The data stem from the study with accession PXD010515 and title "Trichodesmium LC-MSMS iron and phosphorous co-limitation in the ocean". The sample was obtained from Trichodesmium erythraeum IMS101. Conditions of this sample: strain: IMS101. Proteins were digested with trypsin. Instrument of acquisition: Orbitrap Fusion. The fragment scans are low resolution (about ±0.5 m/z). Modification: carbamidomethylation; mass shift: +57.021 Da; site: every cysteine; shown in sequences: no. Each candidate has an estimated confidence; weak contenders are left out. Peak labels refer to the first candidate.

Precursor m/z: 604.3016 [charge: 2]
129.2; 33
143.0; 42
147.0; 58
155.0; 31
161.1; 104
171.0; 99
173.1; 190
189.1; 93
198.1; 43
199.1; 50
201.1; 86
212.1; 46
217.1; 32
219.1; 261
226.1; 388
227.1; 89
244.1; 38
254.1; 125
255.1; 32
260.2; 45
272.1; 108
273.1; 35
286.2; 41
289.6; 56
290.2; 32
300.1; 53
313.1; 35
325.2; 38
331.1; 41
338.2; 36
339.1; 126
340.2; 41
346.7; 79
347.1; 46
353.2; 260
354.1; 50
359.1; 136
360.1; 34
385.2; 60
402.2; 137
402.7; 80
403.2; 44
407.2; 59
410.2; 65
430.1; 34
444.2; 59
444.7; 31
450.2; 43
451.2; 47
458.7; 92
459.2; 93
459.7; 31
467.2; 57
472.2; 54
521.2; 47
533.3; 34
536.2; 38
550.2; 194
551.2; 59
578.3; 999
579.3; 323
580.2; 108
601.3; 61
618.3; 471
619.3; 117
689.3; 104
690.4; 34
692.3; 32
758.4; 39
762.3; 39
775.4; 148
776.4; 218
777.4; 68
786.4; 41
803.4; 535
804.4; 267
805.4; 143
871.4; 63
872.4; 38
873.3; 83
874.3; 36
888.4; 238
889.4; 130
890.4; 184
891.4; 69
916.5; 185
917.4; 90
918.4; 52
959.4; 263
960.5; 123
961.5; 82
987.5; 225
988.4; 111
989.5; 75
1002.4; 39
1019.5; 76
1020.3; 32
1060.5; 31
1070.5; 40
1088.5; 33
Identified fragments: 147.0 = y1, 161.1 = a2, 171.0 = b2-H2O, 189.1 = b2, 260.2 = y2, 290.2 = a3, 300.1 = b3-H2O, 407.2 = y3, 521.2 = y4, 601.3 = y5-NH3, 618.3 = y5, 619.3 = y5 M+1, 689.3 = y6, 690.4 = y6 M+1, 758.4 = y7-H2O, 776.4 = y7, 777.4 = y7 M+1, 873.3 = y8-NH3, 874.3 = y8-NH3 M+1, 890.4 = y8, 891.4 = y8 M+1, 1002.4 = y9-NH3, 1019.5 = y9, 1020.3 = y9 M+1, 1088.5 = y10-H2O
Peptide candidates: {"TSENSAPNFLK": 0.90}
Formula: C52H82N14O19
Theoretical neutral mass: 1206.5881 Da
Precursor error: +0.5 ppm
Cleavages seen: 9 of 10
Protein match: Tetratricopeptide TPR_2 (Tery_3314, Q10ZA6)
Protein positions: 262-272
Taxon: Trichodesmium erythraeum
Measured neutral mass: 1206.589 Da